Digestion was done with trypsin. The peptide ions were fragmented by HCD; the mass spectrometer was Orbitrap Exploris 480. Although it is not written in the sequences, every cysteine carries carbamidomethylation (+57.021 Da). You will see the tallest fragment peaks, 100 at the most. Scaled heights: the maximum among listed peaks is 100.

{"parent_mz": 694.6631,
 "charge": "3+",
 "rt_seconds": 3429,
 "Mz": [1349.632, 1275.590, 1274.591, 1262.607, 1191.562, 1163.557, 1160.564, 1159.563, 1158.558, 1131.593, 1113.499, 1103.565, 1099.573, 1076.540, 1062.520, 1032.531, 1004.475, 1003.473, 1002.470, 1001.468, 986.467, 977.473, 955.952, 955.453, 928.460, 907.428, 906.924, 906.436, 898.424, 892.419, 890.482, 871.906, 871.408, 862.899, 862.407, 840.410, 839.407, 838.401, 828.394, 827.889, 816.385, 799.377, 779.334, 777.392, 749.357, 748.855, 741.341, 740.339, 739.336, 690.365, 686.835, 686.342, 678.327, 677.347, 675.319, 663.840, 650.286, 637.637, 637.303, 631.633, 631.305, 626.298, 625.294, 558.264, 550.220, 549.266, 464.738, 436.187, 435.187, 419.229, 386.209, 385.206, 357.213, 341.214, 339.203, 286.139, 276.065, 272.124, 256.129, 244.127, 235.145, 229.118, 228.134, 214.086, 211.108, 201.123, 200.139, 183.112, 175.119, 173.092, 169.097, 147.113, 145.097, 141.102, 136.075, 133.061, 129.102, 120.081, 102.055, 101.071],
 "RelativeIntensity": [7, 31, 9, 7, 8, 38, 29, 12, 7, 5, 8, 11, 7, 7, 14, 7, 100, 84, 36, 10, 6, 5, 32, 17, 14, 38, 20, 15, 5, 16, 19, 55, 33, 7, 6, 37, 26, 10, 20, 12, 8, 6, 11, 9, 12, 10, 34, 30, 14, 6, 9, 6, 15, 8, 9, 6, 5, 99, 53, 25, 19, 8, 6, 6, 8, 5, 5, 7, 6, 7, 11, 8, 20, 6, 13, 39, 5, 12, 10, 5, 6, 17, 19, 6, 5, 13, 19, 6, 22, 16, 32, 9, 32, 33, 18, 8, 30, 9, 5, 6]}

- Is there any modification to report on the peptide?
  None to report.

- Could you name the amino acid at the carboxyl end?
  Arginine, i.e. R.

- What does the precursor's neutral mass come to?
  Take the m/z, subtract 1.00728, multiply what remains by 3, and you get 2080.967 Da.

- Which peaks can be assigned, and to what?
  102.055 [imm(E)] | 120.081 [imm(F)] | 145.097 [a2] | 173.092 [b2] | 175.119 [y1] | 256.129 [PAS internal] | 339.203 [EVK-H2O internal] | 357.213 [EVK internal] | 435.187 [FSAE internal] | 550.220 [y4] | 637.303 [y18 3+] | 637.637 [y18 3+ isotope] | 675.319 [y12 2+] | 678.327 [y5] | 740.339 [y13-NH3 2+] | 748.855 [y13 2+] | 749.357 [y13 2+ isotope] | 777.392 [y6] | 799.377 [y14 2+] | 827.889 [y15 2+] | 828.394 [y15 2+ isotope] | 862.407 [y16-H2O 2+] | 862.899 [y16-NH3 2+] | 871.408 [y16 2+] | 871.906 [y16 2+ isotope] | 906.436 [y7] | 906.924 [y17 2+] | 907.428 [y17 2+ isotope] | 955.453 [y18 2+] | 955.952 [y18 2+ isotope] | 1062.520 [y9] | 1191.562 [y10] | 1262.607 [y11] | 1349.632 [y12]

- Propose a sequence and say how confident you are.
  TAPASGTFSAEGVEVKEMDR
Assignment confidence: 99%
Likely interfering peptide: IDGVYVNSEYAR, 2+, precursor 693.34. Ions: 229.118 [b2] | 286.139 [b3] | 385.206 [b4] | 625.294 [y5] | 739.336 [y6] | 838.401 [y7] | 1001.468 [y8]